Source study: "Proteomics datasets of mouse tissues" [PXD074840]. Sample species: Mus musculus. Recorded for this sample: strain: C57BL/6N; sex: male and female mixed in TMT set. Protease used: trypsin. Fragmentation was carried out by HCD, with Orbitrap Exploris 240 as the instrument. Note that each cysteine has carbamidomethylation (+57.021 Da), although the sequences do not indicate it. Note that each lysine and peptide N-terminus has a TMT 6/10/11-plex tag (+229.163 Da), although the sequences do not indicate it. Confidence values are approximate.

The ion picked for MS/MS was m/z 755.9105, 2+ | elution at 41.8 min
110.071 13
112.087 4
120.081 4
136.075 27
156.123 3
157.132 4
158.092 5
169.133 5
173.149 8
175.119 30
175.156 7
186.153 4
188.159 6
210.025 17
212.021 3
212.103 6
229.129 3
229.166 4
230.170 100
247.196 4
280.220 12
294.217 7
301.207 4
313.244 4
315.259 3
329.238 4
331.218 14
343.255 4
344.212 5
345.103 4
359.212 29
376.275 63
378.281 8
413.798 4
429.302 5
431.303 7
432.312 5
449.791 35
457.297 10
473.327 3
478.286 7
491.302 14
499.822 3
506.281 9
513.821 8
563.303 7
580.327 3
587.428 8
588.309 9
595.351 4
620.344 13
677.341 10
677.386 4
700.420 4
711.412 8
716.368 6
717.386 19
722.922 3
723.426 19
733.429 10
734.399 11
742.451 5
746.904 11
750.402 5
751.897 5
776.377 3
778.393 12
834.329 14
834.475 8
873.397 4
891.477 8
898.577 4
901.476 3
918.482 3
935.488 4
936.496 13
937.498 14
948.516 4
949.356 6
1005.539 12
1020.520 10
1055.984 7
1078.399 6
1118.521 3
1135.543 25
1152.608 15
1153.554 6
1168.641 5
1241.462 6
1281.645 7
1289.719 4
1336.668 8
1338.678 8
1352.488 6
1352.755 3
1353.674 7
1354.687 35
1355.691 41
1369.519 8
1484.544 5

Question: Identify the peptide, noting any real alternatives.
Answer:
  EFGNTLEDK: near certain

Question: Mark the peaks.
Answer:
- 120.081: imm(F)
- 230.170: tag ion
- 331.218: a1
- 359.212: b1
- 376.275: y1
- 478.286: a2
- 491.302: y2
- 506.281: b2
- 563.303: b3
- 620.344: y3
- 677.341: b4
- 733.429: y4
- 746.904: precursor-H2O 2+
- 750.402: a5
- 778.393: b5
- 834.475: y5
- 891.477: b6
- 948.516: y6
- 1005.539: y7
- 1020.520: b7
- 1118.521: b8-NH3
- 1135.543: b8
- 1152.608: y8

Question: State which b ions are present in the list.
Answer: b1, b2, b3, b4, b5, b6, b7 and b8.

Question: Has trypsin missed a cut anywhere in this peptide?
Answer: No missed sites.